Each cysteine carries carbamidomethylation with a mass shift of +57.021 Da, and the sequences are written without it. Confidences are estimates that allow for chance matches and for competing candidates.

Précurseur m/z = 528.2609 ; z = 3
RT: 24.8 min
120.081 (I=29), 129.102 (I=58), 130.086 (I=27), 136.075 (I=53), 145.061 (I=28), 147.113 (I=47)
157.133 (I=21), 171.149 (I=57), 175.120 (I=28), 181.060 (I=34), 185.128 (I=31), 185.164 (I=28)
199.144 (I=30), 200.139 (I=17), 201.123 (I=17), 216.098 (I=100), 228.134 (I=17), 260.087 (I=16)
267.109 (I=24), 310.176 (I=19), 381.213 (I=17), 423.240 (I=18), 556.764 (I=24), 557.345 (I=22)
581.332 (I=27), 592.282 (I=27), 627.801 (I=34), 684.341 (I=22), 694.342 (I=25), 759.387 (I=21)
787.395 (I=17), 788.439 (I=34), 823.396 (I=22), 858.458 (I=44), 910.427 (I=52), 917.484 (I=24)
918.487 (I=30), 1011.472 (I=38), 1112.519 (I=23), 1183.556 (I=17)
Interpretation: SQLAATTSEFDREK (prob. 99%)
Formula: C66H107N19O26 | Error: -1.6 ppm | Matched intensity: 43% | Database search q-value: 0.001 | Order not fixed by the main ion series: S1-Q2, E9-E13
Annotation: b(2) = 216.098, y(1)-H2O = 129.102, y(7) = 910.427, y(1) = 147.113, y(8) = 1011.472, y(11) 2+ = 627.801, immonium F = 120.081, y(10) 2+ = 592.282, y(1)-NH3 = 130.086, y(9) 2+ = 556.764, y(9) = 1112.519, y(12) 2+ = 684.341, y(6) = 823.396, y(10) = 1183.556

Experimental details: Proteins were cut into peptides with trypsin. Spectra from Q Exactive HF, fragmentation method HCD.